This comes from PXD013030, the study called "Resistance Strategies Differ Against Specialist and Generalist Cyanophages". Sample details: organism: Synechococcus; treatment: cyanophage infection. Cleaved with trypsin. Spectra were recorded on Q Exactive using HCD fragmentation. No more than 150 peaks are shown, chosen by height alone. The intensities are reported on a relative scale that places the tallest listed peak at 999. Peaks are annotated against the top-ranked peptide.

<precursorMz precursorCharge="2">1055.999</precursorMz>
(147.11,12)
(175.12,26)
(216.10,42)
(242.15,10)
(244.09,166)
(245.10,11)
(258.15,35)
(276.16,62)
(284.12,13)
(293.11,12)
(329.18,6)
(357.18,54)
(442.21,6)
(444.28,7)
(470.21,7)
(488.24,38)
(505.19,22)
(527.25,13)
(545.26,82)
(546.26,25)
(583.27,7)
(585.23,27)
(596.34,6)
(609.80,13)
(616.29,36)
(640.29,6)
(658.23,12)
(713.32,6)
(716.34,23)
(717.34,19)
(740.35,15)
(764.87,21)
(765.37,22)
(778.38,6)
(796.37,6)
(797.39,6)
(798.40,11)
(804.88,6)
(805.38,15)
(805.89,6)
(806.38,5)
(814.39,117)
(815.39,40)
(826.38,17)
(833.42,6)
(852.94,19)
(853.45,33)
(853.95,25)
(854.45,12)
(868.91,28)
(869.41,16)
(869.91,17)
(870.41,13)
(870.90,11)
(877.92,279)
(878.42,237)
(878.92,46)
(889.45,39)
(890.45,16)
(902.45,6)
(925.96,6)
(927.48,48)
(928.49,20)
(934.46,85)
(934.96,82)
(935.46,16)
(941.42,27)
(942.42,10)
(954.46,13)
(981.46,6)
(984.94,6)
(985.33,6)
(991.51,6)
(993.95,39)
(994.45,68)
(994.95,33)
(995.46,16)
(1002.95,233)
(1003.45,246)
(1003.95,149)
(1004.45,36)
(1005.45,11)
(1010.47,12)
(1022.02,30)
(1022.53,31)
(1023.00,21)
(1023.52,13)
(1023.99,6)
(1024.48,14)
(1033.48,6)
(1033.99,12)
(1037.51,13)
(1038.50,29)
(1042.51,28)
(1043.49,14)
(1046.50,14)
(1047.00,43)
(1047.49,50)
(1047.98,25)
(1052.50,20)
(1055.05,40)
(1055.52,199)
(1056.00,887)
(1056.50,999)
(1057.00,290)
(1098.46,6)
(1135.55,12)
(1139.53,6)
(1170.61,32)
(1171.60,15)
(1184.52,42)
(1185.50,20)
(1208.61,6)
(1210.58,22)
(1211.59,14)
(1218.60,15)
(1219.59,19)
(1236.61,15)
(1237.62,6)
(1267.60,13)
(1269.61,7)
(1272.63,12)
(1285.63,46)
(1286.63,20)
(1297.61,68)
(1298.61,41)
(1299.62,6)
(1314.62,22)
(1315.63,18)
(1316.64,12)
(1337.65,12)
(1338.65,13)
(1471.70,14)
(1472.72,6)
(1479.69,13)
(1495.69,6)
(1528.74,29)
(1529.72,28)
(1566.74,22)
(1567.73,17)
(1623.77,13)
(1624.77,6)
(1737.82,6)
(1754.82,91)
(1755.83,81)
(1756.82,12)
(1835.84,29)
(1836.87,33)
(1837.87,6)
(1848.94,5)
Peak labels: parent++ M+1 1056.50, parent++ 1056.00, parent++ M+2 1057.00, y16++ 877.92, y16++ M+1 878.42, b2 244.09, y8 814.39, y16 1754.82, y17++ 934.46, y5 545.26, y17++ M+1 934.96, y16 M+1 1755.83, b11 1297.61, y2 276.16, b3 357.18, parent-H2O++ M+1 1047.49, y9 927.48, y16++ M+2 878.92, y12 1285.63, parent-H2O++ 1047.00, b10 1184.52, a2 216.10, b11 M+1 1298.61, y8 M+1 815.39, y4 488.24, y6 616.29, y2-H2O 258.15, y11 1170.61, y14 1528.74, b17 1835.84, y16-H2O++ 868.91, y10 1042.51, internal PEGWD 585.23, y5 M+1 546.26, b14 1566.74, y14++ M+1 765.37, y14++ 764.87, y12 M+1 1286.63, b7 826.38, b14 M+1 1567.73, y16-H2O++ M+2 869.91, y16-H2O++ M+1 869.41, y17++ M+2 935.46, y13 1471.70, y16-H2O++ M+3 870.41, internal PEG 284.12, b15 1623.77, y5-H2O 527.25, y1 147.11, y16 M+2 1756.82, b2 M+1 245.10, b5 583.27, a11 1269.61, internal PEGWDK 713.32, y17-NH3++ 925.96, b15 M+1 1624.77, a3 329.18, b6 640.29, b11 M+2 1299.62
Proposed peptide: [Carbamidomethyl]-GELPEGWDKDLPTAGPDEK
Estimated confidence: favoured, 65%
Alternative assignments: GE[Carbamidomethyl]LPEGWDKDLPTAGPDEK, outside chance, 5%
The site of the modification is ambiguous.
Precursor neutral mass: 2109.983 Da